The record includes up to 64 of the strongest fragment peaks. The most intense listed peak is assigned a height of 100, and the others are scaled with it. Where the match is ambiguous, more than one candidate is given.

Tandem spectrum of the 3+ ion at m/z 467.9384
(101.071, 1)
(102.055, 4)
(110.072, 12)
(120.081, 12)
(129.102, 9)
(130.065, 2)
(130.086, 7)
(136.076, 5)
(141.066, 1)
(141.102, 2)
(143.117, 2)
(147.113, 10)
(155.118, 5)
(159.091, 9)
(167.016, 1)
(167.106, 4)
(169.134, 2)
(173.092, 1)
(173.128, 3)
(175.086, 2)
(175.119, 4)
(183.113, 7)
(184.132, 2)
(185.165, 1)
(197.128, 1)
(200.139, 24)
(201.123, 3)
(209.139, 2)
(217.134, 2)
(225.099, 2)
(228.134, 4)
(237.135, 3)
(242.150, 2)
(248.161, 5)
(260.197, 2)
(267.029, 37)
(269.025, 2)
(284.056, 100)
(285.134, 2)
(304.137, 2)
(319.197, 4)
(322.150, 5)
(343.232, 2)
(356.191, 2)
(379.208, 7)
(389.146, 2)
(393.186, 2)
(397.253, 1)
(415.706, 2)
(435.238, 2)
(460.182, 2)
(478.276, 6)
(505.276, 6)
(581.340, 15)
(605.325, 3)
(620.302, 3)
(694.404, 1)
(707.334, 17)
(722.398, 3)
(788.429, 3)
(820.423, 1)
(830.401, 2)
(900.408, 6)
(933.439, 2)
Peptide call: LQHVPFVPSHIK, 99%
Mods: none | Intensity explained: 22% | Bond coverage: 8 of 11 | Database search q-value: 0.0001 | Protein match: Fibromodulin (fmodb, A0AC58GBG6) | Position in protein: 83-94 | Taxon: Danio rerio | Neutral mass: 1400.793 Da | Order not fixed by the main ion series: L1-Q2, P5-F6, P8-S9
Fragment ions: 581.340 -> y5; 110.072 -> imm(H); 120.081 -> imm(F); 147.113 -> y1; 129.102 -> y1-H2O; 130.086 -> y1-NH3; 379.208 -> b3; 478.276 -> b4; 722.398 -> b6; 260.197 -> y2; 242.150 -> b2; 397.253 -> y3; 101.071 -> imm(Q); 694.404 -> a6

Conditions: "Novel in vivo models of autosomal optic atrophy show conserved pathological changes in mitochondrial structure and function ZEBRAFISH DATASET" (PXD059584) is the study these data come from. The analysed material came from Danio rerio. Recorded for this sample: material: larval heads. The protein sample was treated with trypsin for digestion. The mass spectrometer used for acquisition was Q Exactive. Processing: isotope clusters collapsed and converted to charge 1; other peaks left as measured.